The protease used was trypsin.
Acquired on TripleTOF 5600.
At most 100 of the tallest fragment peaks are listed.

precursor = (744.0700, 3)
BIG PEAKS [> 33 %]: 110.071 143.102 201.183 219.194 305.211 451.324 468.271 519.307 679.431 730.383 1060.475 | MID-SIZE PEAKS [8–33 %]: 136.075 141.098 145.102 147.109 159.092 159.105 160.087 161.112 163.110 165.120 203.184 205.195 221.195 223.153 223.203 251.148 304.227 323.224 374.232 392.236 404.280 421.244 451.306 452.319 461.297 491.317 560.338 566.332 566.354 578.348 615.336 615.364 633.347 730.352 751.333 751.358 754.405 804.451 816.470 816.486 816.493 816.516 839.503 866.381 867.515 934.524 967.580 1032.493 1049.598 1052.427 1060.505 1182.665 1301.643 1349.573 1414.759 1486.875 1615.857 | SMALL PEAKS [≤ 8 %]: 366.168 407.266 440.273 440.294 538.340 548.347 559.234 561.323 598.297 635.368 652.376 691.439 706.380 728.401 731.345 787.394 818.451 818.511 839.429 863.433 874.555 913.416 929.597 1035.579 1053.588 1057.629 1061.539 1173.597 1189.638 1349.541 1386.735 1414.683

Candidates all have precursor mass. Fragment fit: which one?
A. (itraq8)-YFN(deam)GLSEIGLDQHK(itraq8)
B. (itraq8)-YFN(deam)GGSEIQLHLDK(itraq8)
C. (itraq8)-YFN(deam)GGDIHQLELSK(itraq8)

B, peptide (itraq8)-YFN(deam)GGSEIQLHLDK(itraq8).

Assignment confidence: 99%
Fragment assignments:
  110.071 H immonium
  136.075 Y immonium
  305.211 intact tag
  440.273 a1
  451.324 y1
  468.271 b1
  566.354 y2
  615.336 b2
  679.431 y3
  730.383 b3
  787.394 b4
  816.486 y4
  1032.493 a7
  1057.629 y6
  1060.475 b7
  1301.643 b9
  1615.857 y12